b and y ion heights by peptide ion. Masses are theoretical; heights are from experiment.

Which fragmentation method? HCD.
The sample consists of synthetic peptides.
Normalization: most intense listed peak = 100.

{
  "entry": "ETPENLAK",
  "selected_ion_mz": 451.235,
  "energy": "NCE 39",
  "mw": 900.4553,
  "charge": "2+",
  "ions": [[147.113,61,"y(1)"],[218.150,68,"y(2)"],[231.098,14,"b(2)"],[331.234,30,"y(3)"],[336.190,100,"y(6)^2"],[445.277,59,"y(4)"],[574.320,82,"y(5)"],[671.372,83,"y(6)"],[772.420,1,"y(7)"]]
}

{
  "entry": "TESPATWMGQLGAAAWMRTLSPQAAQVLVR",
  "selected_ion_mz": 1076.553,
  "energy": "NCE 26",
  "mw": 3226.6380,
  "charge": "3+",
  "ions": [[175.119,32,"y(1)"],[231.098,34,"b(2)"],[318.130,26,"b(3)"],[486.219,21,"b(5)"],[491.296,14,"y(9)^2"],[587.267,31,"b(6)"],[773.346,32,"b(7)"],[785.448,22,"y(14)^2"],[878.488,20,"y(15)^2"],[904.387,9,"b(8)"],[949.525,23,"y(17)^2"],[973.456,11,"b(18)^2"],[981.584,21,"y(9)"],[985.044,18,"y(18)^2"],[1013.554,70,"y(19)^2"],[1070.096,30,"y(20)^2"],[1134.126,22,"y(21)^2"],[1162.636,100,"y(22)^2"],[1228.157,79,"y(23)^2"],[1236.594,20,"b(23)^2"],[1321.196,40,"y(24)^2"],[1371.660,19,"b(26)^2"]]
}

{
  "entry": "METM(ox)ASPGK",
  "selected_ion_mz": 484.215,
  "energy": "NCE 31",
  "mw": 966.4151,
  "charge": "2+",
  "ions": [[147.113,12,"y(1)"],[204.134,14,"y(2)"],[261.090,53,"b(2)"],[301.187,100,"y(3)"],[303.649,3,"y(6)^2"],[354.173,20,"y(7)^2"],[362.138,9,"b(3)"],[388.219,29,"y(4)"],[459.256,30,"y(5)"],[509.173,2,"b(4)"],[606.292,20,"y(6)"],[707.339,85,"y(7)"],[836.382,33,"y(8)"]]
}

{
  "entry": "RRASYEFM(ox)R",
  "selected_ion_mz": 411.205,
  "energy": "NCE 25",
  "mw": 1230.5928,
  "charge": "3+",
  "ions": [[157.108,23,"b(2)^2"],[175.119,93,"y(1)"],[322.154,18,"y(2)"],[382.196,84,"b(6)^2"],[455.730,90,"b(7)^2"],[469.223,96,"y(3)"],[529.248,100,"b(8)^2"],[538.253,74,"y(8)^2"],[598.265,52,"y(4)"]]
}

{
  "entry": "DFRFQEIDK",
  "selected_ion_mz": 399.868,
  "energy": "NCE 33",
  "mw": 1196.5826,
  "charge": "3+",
  "ions": [[147.113,87,"y(1)"],[188.116,3,"y(3)^2"],[210.106,6,"b(3)^2"],[262.140,100,"y(2)"],[263.103,5,"b(2)"],[283.640,1,"b(4)^2"],[375.224,36,"y(3)"],[419.204,39,"b(3)"],[468.251,38,"y(7)^2"],[504.266,25,"y(4)"],[541.785,12,"y(8)^2"],[566.272,11,"b(4)"],[632.325,2,"y(5)"],[694.331,8,"b(5)"],[779.393,3,"y(6)"],[823.373,5,"b(6)"],[936.457,3,"b(7)"]]
}

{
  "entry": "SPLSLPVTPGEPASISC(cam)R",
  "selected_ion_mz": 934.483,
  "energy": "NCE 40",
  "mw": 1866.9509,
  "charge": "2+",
  "ions": [[175.119,23,"y(1)"],[185.092,56,"b(2)"],[298.176,100,"b(3)"],[335.150,8,"y(2)"],[385.208,51,"b(4)"],[422.182,14,"y(3)"],[498.292,7,"b(5)"],[535.266,8,"y(4)"],[537.256,5,"y(10)^2"],[587.780,1,"y(11)^2"],[595.345,1,"b(6)"],[622.298,11,"y(5)"],[693.335,3,"y(6)"],[790.388,86,"y(7)"],[919.430,3,"y(8)"],[976.452,9,"y(9)"],[1073.504,71,"y(10)"],[1174.552,14,"y(11)"],[1273.620,8,"y(12)"],[1370.673,97,"y(13)"],[1483.757,5,"y(14)"],[1570.789,5,"y(15)"],[1683.873,1,"y(16)"]]
}

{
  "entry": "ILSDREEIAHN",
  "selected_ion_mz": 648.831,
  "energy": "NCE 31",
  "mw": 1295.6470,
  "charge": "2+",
  "ions": [[133.061,5,"y(1)"],[227.175,7,"b(2)"],[270.120,26,"y(2)"],[341.157,10,"y(3)"],[434.717,4,"y(7)^2"],[582.804,16,"b(10)^2"],[592.289,9,"y(10)^2"],[843.421,23,"b(7)"],[956.505,26,"b(8)"],[1027.542,100,"b(9)"],[1070.486,14,"y(9)"]]
}

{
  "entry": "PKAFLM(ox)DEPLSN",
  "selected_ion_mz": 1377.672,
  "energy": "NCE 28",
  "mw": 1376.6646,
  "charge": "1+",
  "ions": [[226.155,4,"b(2)"],[430.230,29,"y(4)"],[444.261,3,"b(4)"],[557.345,17,"b(5)"],[559.272,3,"y(5)"],[704.380,17,"b(6)"],[819.407,34,"b(7)"],[821.335,5,"y(7)"],[934.419,5,"y(8)"],[948.450,100,"b(8)"],[1045.502,5,"b(9)"],[1158.586,23,"b(10)"],[1245.618,32,"b(11)"]]
}

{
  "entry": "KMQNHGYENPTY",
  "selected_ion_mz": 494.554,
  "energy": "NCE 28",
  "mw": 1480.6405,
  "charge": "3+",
  "ions": [[182.081,44,"y(1)"],[283.129,9,"y(2)"],[320.155,3,"b(5)^2"],[348.666,2,"b(6)^2"],[380.182,3,"y(3)"],[430.198,4,"b(7)^2"],[494.719,10,"b(8)^2"],[551.740,100,"b(9)^2"],[600.267,12,"b(10)^2"],[639.303,3,"b(5)"],[650.791,21,"b(11)^2"],[859.388,1,"b(7)"],[988.431,2,"b(8)"],[1102.474,5,"b(9)"]]
}

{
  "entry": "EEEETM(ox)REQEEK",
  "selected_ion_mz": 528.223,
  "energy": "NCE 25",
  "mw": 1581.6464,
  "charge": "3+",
  "ions": [[147.113,4,"y(1)"],[259.092,16,"b(2)"],[276.155,6,"y(2)"],[405.198,3,"y(3)"],[409.704,17,"y(6)^2"],[483.221,23,"y(7)^2"],[533.745,96,"y(8)^2"],[598.267,79,"y(9)^2"],[662.788,100,"y(10)^2"],[727.309,8,"y(11)^2"]]
}

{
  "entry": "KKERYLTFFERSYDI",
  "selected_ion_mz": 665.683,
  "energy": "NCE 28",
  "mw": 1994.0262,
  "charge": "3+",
  "ions": [[129.102,38,"b(2)^2"],[132.102,24,"y(1)"],[247.129,18,"y(2)"],[409.748,20,"b(6)^2"],[460.272,19,"b(7)^2"],[533.806,35,"b(8)^2"],[607.340,16,"b(9)^2"],[653.325,15,"y(5)"],[782.368,20,"y(6)"],[869.925,51,"y(13)^2"],[874.960,19,"b(13)^2"],[929.436,38,"y(7)"],[932.473,45,"b(14)^2"],[933.973,100,"y(14)^2"],[1076.505,21,"y(8)"],[1177.552,8,"y(9)"]]
}

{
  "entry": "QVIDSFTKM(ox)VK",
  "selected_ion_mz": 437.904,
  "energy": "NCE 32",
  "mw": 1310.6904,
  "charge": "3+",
  "ions": [[147.113,81,"y(1)"],[228.134,11,"b(2)"],[246.181,11,"y(2)"],[261.159,4,"y(4)^2"],[311.683,14,"y(5)^2"],[341.218,22,"b(3)"],[385.217,32,"y(6)^2"],[393.217,36,"y(3)"],[428.733,75,"y(7)^2"],[486.247,100,"y(8)^2"],[533.766,22,"b(9)^2"],[542.789,43,"y(9)^2"],[583.300,4,"b(10)^2"],[592.323,4,"y(10)^2"],[622.359,62,"y(5)"],[769.428,13,"y(6)"],[856.460,16,"y(7)"],[971.487,18,"y(8)"]]
}